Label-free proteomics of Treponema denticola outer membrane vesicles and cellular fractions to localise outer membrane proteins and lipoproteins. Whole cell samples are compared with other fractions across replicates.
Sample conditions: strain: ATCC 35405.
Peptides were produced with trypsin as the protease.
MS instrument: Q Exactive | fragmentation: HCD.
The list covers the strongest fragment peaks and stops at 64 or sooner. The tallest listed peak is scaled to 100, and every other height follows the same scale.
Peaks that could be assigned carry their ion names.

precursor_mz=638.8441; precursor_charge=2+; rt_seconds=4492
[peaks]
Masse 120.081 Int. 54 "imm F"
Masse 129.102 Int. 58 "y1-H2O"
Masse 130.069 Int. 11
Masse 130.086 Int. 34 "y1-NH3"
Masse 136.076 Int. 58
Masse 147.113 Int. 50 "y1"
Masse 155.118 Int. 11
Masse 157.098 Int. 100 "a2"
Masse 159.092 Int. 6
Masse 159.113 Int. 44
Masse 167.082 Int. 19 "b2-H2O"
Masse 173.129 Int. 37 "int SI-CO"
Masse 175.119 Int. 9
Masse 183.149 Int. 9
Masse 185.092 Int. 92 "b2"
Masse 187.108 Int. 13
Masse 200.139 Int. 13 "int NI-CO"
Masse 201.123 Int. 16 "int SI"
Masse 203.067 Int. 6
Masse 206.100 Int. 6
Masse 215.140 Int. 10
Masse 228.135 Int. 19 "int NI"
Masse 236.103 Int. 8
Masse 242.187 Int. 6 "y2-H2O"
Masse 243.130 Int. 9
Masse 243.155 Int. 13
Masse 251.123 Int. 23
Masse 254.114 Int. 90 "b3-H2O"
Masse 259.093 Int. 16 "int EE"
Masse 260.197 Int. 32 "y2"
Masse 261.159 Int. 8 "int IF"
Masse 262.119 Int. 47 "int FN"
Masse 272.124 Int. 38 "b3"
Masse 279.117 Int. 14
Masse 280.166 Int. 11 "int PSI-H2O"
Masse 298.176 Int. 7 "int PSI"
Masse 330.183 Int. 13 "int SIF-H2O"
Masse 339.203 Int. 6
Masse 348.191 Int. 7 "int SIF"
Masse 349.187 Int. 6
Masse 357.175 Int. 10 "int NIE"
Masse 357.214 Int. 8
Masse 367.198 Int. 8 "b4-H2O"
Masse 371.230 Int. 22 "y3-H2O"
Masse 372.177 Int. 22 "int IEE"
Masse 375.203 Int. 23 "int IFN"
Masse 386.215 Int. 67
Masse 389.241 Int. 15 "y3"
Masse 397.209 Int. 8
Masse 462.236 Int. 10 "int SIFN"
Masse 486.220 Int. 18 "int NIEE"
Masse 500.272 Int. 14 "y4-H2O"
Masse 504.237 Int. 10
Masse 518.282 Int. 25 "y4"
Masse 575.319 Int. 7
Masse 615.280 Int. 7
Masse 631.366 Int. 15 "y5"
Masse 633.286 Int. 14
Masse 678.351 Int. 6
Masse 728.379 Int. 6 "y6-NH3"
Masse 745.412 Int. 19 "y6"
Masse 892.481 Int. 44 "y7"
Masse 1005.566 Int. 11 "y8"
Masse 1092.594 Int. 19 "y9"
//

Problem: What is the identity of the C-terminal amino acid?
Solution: It is lysine (K).

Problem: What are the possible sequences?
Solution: SPSIFNIEEIK (99%)

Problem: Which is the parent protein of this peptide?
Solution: Lipoprotein (TDE_2164, Q73KQ3), residues 64 to 74.

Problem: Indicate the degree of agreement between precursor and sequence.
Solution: The calculated m/z comes out at 638.8428, for an error of +2.0 ppm.

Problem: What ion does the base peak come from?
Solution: The peak at m/z 157.098 is the ion a2, which here means the first 2 residues (SP), charge 1+, minus CO.